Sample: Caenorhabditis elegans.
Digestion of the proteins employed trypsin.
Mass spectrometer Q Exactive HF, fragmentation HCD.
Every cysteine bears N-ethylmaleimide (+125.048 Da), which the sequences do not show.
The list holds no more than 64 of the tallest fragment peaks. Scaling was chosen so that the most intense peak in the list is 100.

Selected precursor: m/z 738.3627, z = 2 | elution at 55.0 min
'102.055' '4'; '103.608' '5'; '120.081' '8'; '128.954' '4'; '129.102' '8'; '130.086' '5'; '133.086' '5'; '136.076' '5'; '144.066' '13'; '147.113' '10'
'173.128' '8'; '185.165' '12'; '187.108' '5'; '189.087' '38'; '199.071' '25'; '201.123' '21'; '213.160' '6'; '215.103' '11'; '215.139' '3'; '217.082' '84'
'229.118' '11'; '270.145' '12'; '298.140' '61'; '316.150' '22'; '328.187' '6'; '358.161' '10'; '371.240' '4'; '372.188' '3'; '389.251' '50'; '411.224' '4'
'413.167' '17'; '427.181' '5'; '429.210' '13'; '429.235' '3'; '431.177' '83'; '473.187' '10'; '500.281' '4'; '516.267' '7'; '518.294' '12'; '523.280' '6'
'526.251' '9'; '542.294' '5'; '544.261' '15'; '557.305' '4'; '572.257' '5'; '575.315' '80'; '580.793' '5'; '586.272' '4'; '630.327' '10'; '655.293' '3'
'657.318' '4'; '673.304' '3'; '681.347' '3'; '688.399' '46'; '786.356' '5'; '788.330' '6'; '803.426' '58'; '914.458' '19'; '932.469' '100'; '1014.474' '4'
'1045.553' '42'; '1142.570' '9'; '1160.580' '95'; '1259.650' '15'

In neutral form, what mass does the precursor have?
Subtract 1.00728 from the m/z and multiply the result by 2: 1474.711 Da.

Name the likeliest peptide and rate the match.
DTVDIEDIGEK[+114.0429]K
Posterior probability: 99%
Other contenders: none

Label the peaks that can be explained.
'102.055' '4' imm(E); '103.608' '5' none; '120.081' '8' none; '128.954' '4' none; '129.102' '8' y1-H2O; '130.086' '5' y1-NH3; '133.086' '5' none; '136.076' '5' none; '144.066' '13' none; '147.113' '10' y1
'173.128' '8' int TV-CO; '185.165' '12' none; '187.108' '5' int VD-CO; '189.087' '38' a2; '199.071' '25' b2-H2O; '201.123' '21' int TV; '213.160' '6' none; '215.103' '11' int VD; '215.139' '3' none; '217.082' '84' b2
'229.118' '11' int DI; '270.145' '12' none; '298.140' '61' b3-H2O; '316.150' '22' b3; '328.187' '6' int VDI; '358.161' '10' int DIE; '371.240' '4' y2-H2O; '372.188' '3' int EK[+114.0429]; '389.251' '50' y2; '411.224' '4' none
'413.167' '17' b4-H2O; '427.181' '5' none; '429.210' '13' int GEK[+114.0429]; '429.235' '3' int TVDI; '431.177' '83' b4; '473.187' '10' int DIED; '500.281' '4' y3-H2O; '516.267' '7' a5; '518.294' '12' y3; '523.280' '6' y8(2+)
'526.251' '9' b5-H2O; '542.294' '5' int IGEK[+114.0429]; '544.261' '15' b5; '557.305' '4' y4-H2O; '572.257' '5' none; '575.315' '80' y4; '580.793' '5' y9(2+); '586.272' '4' none; '630.327' '10' y10(2+); '655.293' '3' b6-H2O
'657.318' '4' none; '673.304' '3' b6; '681.347' '3' none; '688.399' '46' y5; '786.356' '5' none; '788.330' '6' b7; '803.426' '58' y6; '914.458' '19' y7-H2O; '932.469' '100' y7; '1014.474' '4' none
'1045.553' '42' y8; '1142.570' '9' y9-H2O; '1160.580' '95' y9; '1259.650' '15' y10

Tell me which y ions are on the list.
y1, y2, y3, y4, y5, y6, y7, y8, y9 and y10.

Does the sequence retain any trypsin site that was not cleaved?
None.